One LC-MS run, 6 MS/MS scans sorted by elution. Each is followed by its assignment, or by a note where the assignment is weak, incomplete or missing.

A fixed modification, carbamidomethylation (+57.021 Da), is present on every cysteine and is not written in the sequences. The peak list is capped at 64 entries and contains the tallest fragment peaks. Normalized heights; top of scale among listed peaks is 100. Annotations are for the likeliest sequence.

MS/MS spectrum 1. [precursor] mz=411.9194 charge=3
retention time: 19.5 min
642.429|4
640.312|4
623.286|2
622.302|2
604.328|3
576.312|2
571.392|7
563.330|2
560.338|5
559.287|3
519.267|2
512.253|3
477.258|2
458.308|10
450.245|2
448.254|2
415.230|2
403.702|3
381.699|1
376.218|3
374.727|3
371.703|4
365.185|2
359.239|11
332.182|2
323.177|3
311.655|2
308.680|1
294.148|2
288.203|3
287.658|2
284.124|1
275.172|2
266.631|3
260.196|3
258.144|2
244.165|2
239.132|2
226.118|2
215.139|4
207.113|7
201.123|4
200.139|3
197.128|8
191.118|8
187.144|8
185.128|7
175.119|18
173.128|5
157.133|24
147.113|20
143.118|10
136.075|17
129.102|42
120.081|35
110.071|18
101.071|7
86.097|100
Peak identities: 175.119 is y(1) | 288.203 is y(2) | 359.239 is y(3) | 458.308 is y(4) | 571.392 is y(5) | 642.429 is y(6) | 332.182 is b(6) 2+ | 477.258 is b(4)-H2O | 239.132 is b(4)-H2O 2+ | 287.658 is b(5)-H2O 2+ | 323.177 is b(6)-H2O 2+ | 86.097 is imm L/I | 101.071 is imm Q | 110.071 is imm H
Sequence: HKQTPALVALR [very likely]
Calculated mass: 1232.7353 Da | Precursor error: +0.8 ppm | Matched intensity: 41%

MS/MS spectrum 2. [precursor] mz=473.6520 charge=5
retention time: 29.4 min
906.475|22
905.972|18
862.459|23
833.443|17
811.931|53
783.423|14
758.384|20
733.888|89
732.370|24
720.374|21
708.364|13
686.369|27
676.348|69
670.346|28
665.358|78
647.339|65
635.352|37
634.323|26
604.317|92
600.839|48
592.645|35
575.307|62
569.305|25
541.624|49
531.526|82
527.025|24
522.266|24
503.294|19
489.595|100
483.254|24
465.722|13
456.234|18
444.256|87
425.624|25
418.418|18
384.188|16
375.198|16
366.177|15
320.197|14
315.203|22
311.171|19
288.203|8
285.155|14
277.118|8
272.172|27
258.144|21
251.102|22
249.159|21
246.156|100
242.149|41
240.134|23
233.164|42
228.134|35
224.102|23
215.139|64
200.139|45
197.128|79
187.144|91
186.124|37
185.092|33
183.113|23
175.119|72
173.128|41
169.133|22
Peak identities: none
Sequence: no reliable match

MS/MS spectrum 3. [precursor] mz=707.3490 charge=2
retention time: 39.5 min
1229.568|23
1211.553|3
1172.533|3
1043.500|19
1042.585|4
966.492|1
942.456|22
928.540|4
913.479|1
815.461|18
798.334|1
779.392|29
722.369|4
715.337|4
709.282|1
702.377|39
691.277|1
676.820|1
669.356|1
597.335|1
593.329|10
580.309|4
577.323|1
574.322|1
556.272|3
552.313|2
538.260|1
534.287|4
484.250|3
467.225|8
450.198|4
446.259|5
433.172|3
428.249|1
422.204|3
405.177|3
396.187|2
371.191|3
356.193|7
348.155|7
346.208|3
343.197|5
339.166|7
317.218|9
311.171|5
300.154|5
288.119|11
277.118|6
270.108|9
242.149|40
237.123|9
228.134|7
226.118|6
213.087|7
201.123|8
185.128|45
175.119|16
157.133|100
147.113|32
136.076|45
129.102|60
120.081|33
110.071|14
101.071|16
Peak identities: none
Sequence: no peptide assigned

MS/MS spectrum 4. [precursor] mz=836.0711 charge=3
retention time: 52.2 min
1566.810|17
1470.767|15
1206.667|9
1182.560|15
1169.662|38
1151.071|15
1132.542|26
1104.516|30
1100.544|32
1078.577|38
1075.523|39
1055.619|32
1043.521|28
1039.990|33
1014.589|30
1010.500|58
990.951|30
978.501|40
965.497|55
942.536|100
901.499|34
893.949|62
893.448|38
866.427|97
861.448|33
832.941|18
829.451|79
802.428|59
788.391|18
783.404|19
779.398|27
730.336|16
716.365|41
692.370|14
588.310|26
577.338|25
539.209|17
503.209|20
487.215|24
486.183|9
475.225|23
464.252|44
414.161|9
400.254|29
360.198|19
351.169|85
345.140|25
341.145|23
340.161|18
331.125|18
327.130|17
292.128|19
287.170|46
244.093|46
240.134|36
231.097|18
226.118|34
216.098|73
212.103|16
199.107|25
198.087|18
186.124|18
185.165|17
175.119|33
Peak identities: none
Sequence: none found

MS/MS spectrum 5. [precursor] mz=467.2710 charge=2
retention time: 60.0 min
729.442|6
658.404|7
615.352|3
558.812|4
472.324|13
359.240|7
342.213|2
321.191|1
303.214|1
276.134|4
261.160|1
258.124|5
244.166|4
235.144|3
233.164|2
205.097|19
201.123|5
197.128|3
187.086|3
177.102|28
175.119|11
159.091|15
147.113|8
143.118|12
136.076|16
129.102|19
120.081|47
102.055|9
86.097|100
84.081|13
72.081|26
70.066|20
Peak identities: none
Sequence: unidentified

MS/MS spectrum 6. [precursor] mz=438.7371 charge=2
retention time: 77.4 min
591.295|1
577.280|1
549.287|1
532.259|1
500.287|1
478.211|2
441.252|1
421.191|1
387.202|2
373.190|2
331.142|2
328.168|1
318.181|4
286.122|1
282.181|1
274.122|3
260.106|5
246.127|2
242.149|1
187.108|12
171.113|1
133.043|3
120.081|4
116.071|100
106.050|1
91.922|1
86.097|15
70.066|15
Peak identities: none
Sequence: not identified

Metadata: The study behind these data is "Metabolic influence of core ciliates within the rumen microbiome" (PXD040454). Source species: Capra hircus. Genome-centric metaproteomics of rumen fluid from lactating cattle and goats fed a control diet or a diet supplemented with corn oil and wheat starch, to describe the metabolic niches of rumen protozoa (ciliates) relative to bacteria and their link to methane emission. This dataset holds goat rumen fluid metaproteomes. Protease: trypsin. The peptides were measured on Q Exactive HF.